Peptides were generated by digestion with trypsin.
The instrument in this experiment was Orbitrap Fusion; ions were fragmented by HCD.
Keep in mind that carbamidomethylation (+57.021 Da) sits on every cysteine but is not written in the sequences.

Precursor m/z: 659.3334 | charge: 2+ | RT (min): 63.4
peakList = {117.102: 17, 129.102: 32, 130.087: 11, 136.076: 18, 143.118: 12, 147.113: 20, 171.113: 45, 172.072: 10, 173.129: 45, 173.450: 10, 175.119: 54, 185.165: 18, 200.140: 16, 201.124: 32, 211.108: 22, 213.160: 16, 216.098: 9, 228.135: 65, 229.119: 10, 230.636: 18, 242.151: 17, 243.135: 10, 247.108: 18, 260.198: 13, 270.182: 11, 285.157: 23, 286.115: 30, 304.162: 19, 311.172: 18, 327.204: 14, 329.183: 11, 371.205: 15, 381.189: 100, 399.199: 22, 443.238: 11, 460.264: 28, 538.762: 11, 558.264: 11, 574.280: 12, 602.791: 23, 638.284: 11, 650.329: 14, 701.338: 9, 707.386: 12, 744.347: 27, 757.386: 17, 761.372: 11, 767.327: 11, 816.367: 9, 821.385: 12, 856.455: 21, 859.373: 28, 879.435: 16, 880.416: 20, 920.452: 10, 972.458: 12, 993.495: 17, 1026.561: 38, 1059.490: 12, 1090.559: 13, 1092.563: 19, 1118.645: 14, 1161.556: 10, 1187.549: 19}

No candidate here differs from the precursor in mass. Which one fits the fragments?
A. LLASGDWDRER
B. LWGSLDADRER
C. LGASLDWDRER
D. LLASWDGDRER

C fits best. Matched b and y ions stand at 6 for A, 4 for B, 11 for C and 4 for D.

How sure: 0.99
Fragment matches: a2 143.118, b2 171.113, y1 175.119, GAS internal 216.098, b3 242.151, y2 304.162, b4-H2O 311.172, b4 329.183, y5++ 381.189, y3-NH3 443.238, y3 460.264, y8++ 538.762, y4-NH3 558.264, y9++ 574.280, y10++ 602.791, p-H2O++ 650.329, y5-NH3 744.347, y5 761.372, y6-NH3 859.373, y7-NH3 972.458, y8-NH3 1059.490, y10-NH3 1187.549